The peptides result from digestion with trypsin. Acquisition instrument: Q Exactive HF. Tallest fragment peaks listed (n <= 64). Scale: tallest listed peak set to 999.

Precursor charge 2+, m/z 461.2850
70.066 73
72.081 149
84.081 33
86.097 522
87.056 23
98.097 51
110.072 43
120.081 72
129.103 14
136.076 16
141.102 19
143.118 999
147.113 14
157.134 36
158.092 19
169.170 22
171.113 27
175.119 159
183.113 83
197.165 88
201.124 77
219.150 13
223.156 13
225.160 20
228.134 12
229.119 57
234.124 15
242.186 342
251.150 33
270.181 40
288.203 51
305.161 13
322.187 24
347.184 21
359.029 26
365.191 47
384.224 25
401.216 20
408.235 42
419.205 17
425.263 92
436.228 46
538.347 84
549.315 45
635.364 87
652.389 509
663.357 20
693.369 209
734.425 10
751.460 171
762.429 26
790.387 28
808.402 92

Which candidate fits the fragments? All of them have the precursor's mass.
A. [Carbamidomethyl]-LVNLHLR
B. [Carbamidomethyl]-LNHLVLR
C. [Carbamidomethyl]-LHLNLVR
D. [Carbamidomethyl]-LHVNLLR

Result: A, [Carbamidomethyl]-LVNLHLR. Matched b and y ion counts: 9 for A, 4 for B, 3 for C and 4 for D.

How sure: fairly confident
Ions assigned: 143.12 a(1), 86.10 immonium L/I, 652.39 y(5), 242.19 a(2), 751.46 y(6), 175.12 y(1), 72.08 immonium V, 425.26 y(3), 635.36 y(5)-NH3, 538.35 y(4), 288.20 y(2), 365.19 internal-NLH, 110.07 immonium H, 408.24 y(3)-NH3, 270.18 b(2), 251.15 internal-LH, 171.11 b(1), 384.22 b(3), 87.06 immonium N, 158.09 y(1)-NH3, 223.16 internal-LH-CO, 228.13 internal-NL, 734.43 y(6)-NH3